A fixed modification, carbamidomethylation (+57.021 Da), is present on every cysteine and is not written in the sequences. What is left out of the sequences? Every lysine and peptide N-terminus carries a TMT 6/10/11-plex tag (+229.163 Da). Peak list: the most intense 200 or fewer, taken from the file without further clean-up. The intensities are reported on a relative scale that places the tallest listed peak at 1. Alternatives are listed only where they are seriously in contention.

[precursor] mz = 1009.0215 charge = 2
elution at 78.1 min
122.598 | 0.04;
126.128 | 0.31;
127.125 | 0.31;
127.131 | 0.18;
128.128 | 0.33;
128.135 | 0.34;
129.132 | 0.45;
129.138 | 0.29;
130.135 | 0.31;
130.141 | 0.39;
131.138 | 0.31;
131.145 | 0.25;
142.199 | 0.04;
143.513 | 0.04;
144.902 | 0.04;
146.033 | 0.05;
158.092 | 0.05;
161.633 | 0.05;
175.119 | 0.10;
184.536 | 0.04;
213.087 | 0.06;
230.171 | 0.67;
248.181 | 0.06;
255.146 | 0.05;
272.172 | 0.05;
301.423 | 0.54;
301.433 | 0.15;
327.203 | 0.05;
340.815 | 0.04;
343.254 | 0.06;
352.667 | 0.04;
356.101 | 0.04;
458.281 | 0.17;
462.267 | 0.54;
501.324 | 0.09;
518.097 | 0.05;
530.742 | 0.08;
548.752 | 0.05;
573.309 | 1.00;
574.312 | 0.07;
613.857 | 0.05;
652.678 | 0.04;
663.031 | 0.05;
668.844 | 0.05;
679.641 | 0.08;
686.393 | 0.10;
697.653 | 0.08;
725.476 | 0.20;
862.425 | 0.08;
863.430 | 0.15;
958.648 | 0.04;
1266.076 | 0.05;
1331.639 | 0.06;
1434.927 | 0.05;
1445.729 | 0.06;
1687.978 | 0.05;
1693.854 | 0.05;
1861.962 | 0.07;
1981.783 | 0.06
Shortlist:
1) IDDIPGLSDTSPDLSSR (high, 90%)
PTMs: only the fixed ones; Chemical formula: C82[13C]4H142N21[15N]O33; Calculated mass: 2016.0214 Da; Error: +3.5 ppm; Explained intensity: 70%; Measured neutral mass: 2016.028 Da; Residues whose order the peaks leave open: P5-D9, T10-D13, L14-S16
Interpreted peaks: tag reporter 126.128 | tag reporter 127.125 | tag reporter 127.131 | tag reporter 128.128 | tag reporter 128.135 | tag reporter 129.132 | tag reporter 129.138 | tag reporter 130.135 | tag reporter 130.141 | tag reporter 131.138 | tag reporter 131.145 | y1-NH3 158.092 | y1 175.119 | intact tag 230.171 | b1 343.254 | b2 458.281 | y4 462.267 | b3 573.309 | b3 iso1 574.312 | b4 686.393 | y8 862.425 | y13 1331.639

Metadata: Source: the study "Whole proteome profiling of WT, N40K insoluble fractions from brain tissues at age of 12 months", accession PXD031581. Source organism: Mus musculus. Sample conditions: run type: fraction series; material: hippocampus; time: 12 months of age; extract: RIPA-insoluble fraction (8 M urea, 2% SDS); tmt mix: wild type and N40K transgenic; fraction: 35. Digest: trypsin. Fragmentation by HCD; spectra measured on Q Exactive HF.